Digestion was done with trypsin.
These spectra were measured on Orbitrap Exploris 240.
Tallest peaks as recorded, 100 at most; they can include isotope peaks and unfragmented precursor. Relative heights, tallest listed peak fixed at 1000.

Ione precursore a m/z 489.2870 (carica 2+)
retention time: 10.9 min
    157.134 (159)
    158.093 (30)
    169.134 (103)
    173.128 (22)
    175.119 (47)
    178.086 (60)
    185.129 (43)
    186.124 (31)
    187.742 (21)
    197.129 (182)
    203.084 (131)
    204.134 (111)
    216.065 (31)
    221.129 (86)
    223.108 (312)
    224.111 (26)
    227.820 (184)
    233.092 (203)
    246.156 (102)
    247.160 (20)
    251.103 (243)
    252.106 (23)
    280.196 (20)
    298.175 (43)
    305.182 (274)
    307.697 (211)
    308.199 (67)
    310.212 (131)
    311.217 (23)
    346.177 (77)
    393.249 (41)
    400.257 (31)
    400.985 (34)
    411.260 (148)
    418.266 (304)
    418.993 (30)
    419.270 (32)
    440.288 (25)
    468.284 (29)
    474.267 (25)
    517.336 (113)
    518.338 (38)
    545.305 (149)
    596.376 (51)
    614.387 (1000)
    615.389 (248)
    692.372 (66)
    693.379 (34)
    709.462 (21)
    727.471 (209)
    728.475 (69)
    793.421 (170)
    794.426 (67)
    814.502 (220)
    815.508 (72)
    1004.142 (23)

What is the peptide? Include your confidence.
YSLPVLTGK [very high]

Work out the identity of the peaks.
[(204.13, "y2+"), (305.18, "y3+"), (418.27, "y4+"), (517.34, "y5+"), (614.39, "y6+"), (307.70, "y6++"), (727.47, "y7+"), (814.50, "y8+"), (251.10, "b2+"), (186.12, "y2-H2O+"), (400.26, "y4-H2O+"), (596.38, "y6-H2O+"), (709.46, "y7-H2O+"), (233.09, "b2-H2O+"), (346.18, "b3-H2O+"), (223.11, "a2+"), (169.13, "int. PV-CO"), (197.13, "int. PV"), (298.18, "int. SLP"), (310.21, "int. LPV"), (411.26, "int. PVLT"), (468.28, "int. PVLTG"), (224.11, "a2+ iso1"), (252.11, "b2+ iso1"), (308.20, "y6++ iso1"), (311.22, "int. LPV iso1"), (419.27, "y4+ iso1"), (518.34, "y5+ iso1"), (615.39, "y6+ iso1"), (728.48, "y7+ iso1"), (815.51, "y8+ iso1")]

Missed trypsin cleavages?
No site was missed.